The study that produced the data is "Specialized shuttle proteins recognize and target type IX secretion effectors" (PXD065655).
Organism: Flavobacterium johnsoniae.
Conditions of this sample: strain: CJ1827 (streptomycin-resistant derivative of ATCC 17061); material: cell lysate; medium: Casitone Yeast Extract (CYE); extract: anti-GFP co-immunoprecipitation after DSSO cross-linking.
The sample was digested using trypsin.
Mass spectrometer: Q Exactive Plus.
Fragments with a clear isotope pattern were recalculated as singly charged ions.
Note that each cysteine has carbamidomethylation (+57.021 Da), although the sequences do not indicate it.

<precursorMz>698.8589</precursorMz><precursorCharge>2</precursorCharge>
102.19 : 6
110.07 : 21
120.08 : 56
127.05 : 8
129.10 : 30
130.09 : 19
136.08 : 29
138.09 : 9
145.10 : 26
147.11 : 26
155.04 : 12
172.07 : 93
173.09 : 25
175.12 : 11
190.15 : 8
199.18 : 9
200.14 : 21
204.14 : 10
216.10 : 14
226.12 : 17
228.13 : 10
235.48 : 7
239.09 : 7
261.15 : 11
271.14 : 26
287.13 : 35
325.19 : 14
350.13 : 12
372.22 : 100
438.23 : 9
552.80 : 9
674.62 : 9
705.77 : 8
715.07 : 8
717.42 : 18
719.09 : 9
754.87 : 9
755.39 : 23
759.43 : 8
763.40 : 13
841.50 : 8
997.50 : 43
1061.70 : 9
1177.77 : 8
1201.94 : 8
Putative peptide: TANISFDYLPAGK
ID confidence: 99%
Mass error: -0.1 ppm; Intensity explained: 54%; Backbone bonds with an ion: 7 of 12; Precursor neutral mass: 1395.703 Da; Residues whose order the peaks leave open: T1-A2, S5-F6, D7-L9, P10-A11
Assignments:
- 147.11: y1
- 204.14: y2
- 372.22: y4
- 763.40: y7
- 997.50: y9
- 173.09: b2
- 287.13: b3
- 129.10: y1-H2O
- 130.09: y1-NH3
- 145.10: a2
- 200.14: internal NI-CO
- 226.12: internal PAG
- 228.13: internal NI
- 350.13: internal SFD
- 120.08: Imm-F
- 136.08: Imm-Y